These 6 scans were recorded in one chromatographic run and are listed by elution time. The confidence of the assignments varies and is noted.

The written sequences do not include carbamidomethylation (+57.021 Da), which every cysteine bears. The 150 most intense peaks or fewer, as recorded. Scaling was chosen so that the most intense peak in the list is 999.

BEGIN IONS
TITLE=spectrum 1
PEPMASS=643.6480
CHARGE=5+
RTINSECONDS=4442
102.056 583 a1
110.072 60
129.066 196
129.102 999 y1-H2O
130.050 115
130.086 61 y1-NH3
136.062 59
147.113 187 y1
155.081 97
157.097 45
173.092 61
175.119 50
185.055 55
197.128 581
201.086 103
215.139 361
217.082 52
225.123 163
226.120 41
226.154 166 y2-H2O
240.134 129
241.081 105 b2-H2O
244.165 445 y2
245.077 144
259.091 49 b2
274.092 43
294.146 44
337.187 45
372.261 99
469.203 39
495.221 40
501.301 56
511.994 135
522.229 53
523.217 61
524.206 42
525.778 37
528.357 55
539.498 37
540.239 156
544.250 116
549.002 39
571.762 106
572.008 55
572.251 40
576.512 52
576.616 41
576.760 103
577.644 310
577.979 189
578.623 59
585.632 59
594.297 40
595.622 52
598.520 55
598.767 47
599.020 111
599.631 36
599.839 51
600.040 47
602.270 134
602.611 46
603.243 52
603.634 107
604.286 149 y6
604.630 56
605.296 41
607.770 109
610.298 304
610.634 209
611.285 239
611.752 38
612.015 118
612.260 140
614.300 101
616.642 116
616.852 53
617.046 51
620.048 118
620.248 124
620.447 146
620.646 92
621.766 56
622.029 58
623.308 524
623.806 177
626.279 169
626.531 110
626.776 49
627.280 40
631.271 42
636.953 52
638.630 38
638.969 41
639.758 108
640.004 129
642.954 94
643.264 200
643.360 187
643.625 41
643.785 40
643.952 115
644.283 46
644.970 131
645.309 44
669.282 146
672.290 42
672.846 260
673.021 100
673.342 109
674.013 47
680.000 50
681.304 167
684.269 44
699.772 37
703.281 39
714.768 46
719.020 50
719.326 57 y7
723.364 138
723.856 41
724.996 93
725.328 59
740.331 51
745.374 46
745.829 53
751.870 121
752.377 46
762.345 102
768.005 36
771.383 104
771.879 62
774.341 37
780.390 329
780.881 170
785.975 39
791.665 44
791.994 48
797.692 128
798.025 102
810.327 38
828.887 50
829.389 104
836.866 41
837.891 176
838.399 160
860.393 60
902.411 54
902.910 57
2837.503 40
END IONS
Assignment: EEES(+79.97)DLEDKQS(+79.97)PTGSDSGSVQEDSGSEPK at M+1 - very low; else EEESDLEDKQS(+79.97)PTGSDSGS(+79.97)VQEDSGSEPK at M+1 - very low; else EEESDLEDKQS(+79.97)PTGS(+79.97)DSGSVQEDSGSEPK at M+1 - very low
Neutral mass: 3213.204 Da (M+1 peak)

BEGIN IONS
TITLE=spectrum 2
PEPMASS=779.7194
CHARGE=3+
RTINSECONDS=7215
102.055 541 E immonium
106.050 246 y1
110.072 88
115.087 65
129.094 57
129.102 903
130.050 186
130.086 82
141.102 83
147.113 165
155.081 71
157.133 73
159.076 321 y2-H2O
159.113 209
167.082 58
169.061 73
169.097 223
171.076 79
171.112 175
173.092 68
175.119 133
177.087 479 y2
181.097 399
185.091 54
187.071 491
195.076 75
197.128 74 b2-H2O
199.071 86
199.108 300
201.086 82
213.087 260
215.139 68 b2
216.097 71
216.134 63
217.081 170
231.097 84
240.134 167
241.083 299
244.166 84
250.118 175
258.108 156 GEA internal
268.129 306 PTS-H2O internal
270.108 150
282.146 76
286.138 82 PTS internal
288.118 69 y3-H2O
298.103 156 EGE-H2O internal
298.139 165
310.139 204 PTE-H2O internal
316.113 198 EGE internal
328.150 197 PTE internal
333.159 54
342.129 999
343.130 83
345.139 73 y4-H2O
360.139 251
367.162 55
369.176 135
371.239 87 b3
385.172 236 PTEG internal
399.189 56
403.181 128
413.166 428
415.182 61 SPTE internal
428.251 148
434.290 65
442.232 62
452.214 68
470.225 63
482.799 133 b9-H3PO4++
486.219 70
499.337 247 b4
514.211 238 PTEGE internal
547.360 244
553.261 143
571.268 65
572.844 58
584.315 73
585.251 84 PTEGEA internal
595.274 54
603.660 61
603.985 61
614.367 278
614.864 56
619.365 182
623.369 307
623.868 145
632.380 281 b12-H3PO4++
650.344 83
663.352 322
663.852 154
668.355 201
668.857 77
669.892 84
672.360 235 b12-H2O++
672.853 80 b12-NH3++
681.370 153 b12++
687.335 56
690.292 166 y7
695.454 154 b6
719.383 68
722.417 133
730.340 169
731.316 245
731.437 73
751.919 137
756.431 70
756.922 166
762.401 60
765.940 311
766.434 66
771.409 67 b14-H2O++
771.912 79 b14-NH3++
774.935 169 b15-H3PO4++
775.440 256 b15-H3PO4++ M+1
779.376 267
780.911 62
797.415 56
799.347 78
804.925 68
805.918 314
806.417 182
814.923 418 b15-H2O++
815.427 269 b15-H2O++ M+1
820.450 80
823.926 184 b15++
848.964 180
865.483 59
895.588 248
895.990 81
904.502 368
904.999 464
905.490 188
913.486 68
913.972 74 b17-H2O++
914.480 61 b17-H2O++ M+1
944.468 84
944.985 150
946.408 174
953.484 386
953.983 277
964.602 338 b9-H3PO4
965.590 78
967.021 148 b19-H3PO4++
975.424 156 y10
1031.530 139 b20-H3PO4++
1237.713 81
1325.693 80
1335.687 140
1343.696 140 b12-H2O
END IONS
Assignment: ITRKPVTVS(+79.97)PTTPTSPTEGEAS at M+1 - high
Calculated monoisotopic mass: 2335.1308 Da | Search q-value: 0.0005 | Neutral mass: 2336.136 Da (M+1 peak)

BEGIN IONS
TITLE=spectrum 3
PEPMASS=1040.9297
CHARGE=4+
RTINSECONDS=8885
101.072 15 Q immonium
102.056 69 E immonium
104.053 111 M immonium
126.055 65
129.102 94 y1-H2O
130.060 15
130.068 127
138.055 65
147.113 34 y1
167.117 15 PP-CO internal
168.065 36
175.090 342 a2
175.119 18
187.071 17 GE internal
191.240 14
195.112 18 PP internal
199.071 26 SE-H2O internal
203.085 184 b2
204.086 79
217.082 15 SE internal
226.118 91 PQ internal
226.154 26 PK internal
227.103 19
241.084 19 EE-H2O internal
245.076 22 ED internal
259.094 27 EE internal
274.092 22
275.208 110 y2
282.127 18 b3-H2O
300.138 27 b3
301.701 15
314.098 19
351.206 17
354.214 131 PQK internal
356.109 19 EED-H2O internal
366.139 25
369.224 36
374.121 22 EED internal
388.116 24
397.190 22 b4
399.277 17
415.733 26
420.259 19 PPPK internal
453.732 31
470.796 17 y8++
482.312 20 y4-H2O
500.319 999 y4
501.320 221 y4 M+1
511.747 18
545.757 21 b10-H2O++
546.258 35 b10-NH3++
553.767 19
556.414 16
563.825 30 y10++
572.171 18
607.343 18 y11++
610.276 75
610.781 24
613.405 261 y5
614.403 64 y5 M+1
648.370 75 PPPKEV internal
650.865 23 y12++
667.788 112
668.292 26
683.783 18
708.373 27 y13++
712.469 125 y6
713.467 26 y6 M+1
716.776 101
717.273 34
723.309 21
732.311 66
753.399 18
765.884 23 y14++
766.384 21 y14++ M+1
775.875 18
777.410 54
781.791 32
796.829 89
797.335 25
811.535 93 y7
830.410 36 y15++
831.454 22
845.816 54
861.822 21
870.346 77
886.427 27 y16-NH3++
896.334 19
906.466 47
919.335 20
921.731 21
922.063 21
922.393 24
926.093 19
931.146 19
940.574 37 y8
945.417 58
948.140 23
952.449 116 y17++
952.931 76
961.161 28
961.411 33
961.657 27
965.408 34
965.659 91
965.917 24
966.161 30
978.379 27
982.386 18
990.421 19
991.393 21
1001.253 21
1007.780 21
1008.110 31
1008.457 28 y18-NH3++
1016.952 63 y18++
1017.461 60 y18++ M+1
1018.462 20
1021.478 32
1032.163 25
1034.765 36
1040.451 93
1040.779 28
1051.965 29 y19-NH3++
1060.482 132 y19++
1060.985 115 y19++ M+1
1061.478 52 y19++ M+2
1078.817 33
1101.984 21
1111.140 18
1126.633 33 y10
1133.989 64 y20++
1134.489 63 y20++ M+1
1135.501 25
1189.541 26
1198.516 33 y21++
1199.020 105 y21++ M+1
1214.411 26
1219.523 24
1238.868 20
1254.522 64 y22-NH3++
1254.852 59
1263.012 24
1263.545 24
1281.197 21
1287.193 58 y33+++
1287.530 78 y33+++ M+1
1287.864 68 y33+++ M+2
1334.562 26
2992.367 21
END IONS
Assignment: MAPPPKEVEEDS(+79.97)EDEEM(+15.99)SEDEEDDSSGEEVVIPQKK at M+2 - very high
Calculated monoisotopic mass: 4157.6865 Da | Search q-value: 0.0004 | Neutral mass: 4159.690 Da (M+2 peak)

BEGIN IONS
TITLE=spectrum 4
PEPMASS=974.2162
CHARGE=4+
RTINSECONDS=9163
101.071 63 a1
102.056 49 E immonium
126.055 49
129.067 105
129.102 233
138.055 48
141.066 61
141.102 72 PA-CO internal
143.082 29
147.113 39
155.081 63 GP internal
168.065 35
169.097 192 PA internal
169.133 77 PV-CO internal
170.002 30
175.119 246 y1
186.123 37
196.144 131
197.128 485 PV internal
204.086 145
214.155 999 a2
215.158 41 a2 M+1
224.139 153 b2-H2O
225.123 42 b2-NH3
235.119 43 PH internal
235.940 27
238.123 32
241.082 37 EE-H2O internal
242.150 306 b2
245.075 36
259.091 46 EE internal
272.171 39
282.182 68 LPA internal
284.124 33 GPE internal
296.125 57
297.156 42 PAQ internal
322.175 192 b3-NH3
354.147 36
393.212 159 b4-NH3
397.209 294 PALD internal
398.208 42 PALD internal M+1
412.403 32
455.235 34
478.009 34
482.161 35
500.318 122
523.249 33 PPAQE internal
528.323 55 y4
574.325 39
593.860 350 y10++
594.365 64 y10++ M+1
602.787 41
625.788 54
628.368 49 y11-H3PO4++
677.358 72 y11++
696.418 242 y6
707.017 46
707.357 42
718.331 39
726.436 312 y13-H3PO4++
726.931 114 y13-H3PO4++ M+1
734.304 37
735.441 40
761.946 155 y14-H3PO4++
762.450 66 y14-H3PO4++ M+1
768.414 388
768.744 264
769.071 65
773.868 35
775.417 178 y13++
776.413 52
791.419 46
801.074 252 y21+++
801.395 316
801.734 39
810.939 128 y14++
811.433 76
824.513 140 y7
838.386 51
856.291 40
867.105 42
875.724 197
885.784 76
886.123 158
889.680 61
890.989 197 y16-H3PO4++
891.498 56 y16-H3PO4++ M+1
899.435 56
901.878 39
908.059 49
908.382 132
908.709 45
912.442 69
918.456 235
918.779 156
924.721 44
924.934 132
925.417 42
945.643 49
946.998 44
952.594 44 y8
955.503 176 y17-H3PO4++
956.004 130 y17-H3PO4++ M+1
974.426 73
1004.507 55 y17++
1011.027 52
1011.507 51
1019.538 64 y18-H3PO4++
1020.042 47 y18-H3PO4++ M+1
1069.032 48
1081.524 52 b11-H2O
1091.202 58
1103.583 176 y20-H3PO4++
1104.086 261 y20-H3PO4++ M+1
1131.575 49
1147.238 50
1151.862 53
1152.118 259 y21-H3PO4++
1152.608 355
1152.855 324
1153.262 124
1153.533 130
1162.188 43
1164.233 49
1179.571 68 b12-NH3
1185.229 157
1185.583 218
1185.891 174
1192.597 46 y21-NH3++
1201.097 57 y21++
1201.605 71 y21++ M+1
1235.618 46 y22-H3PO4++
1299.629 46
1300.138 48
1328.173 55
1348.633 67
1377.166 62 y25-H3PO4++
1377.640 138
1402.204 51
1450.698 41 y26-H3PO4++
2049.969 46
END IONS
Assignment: QLPALDGSLM(+15.99)GPES(+79.97)PPAQEEEAPVS(+79.97)PHKKPAPQKR at M+1 - very high
Calculated monoisotopic mass: 3891.8268 Da | Neutral mass: 3892.836 Da (M+1 peak)

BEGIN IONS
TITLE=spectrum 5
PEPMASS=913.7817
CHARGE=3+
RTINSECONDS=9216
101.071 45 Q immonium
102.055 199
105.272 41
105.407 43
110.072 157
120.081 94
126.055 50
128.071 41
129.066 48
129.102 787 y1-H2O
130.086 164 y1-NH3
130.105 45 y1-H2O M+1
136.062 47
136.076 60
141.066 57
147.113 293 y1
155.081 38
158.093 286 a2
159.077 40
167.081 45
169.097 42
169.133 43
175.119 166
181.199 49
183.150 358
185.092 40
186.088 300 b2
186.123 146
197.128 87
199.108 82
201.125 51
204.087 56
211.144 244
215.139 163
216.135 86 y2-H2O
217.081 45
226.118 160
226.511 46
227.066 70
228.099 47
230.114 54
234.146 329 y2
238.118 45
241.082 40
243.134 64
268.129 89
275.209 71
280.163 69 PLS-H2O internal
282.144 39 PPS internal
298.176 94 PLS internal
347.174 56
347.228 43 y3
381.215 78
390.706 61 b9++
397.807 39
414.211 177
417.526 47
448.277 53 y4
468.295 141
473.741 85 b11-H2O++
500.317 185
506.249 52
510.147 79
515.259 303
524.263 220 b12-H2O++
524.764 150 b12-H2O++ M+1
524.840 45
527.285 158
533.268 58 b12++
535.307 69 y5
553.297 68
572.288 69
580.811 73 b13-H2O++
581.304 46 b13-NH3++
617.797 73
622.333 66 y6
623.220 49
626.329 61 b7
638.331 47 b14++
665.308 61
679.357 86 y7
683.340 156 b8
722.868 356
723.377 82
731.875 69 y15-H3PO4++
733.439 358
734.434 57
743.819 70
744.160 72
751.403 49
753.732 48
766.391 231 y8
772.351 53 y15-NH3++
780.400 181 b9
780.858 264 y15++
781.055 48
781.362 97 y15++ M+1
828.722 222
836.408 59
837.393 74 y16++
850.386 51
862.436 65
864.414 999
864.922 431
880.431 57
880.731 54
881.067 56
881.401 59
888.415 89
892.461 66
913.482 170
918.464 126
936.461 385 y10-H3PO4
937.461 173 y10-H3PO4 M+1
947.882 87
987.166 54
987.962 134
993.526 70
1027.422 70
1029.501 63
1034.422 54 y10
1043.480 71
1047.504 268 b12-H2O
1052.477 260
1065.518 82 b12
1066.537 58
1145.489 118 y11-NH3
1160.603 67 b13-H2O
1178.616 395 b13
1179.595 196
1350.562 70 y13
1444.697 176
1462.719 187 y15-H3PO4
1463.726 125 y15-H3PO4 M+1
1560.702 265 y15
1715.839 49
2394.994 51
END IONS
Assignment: NAGKGPTGPPSTLPLSTQTS(+79.97)SGSSTLSK at M+1 - moderate; else NAGKGPTGPPSTLPLSTQT(+79.97)SSGSSTLSK at M+1 - very low
Neutral mass: 2738.323 Da (M+1 peak)

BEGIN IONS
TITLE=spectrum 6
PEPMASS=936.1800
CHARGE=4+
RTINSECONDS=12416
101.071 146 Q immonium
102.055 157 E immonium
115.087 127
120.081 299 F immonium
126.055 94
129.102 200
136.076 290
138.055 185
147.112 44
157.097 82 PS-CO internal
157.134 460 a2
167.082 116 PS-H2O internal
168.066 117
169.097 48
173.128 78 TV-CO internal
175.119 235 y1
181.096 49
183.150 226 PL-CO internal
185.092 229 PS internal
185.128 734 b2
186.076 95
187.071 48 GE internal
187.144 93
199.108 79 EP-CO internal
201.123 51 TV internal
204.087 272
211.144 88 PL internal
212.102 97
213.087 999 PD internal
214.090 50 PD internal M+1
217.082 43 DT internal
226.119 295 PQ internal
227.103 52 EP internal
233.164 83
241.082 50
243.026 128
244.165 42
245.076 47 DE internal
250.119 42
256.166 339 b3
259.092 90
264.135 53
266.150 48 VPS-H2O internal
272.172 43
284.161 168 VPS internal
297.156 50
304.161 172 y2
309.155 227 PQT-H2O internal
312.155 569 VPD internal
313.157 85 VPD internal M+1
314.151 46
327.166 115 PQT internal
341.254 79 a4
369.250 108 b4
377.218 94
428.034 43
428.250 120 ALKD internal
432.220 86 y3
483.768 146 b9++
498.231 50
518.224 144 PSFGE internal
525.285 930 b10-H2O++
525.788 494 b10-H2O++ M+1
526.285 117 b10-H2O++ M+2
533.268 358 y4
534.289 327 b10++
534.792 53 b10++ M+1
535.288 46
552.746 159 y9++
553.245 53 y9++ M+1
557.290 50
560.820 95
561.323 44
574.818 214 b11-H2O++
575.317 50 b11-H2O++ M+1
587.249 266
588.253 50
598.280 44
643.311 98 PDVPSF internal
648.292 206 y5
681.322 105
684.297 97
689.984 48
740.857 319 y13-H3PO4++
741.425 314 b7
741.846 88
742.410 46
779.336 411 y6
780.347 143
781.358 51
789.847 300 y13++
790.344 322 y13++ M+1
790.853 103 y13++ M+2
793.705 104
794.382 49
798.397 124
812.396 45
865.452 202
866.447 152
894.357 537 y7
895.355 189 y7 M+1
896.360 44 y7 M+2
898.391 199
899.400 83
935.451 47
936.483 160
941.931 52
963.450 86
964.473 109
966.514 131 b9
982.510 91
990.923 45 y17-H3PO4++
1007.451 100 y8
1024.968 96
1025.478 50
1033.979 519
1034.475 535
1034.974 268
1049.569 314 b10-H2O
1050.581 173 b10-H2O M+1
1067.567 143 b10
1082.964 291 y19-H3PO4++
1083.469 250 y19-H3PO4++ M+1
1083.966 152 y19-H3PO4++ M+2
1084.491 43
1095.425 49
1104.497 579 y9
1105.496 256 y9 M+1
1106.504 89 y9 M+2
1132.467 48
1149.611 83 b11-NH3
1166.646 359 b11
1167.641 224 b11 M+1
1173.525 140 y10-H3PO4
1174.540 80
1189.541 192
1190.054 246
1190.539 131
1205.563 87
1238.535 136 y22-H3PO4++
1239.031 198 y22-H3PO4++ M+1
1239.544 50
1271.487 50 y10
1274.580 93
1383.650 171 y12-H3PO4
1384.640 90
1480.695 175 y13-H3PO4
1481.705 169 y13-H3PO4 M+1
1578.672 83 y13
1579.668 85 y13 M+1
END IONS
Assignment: LAALKDEPQTVPDVPSFGES(+79.97)PPLS(+79.97)PIDMDTQER at M+2 - moderate; else LAALKDEPQTVPDVPS(+79.97)FGESPPLS(+79.97)PIDMDTQER at M+2 - very low
Neutral mass: 3740.691 Da (M+2 peak)

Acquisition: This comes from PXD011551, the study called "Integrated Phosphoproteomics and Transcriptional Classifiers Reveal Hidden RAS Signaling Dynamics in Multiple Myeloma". The sample was taken from Homo sapiens. Sample conditions: health: multiple myeloma; strain: AMO-1; extract: phosphopeptide enrichment (Fe3+-IMAC). Protein digestion was performed with trypsin. Setup: Q Exactive Plus, HCD.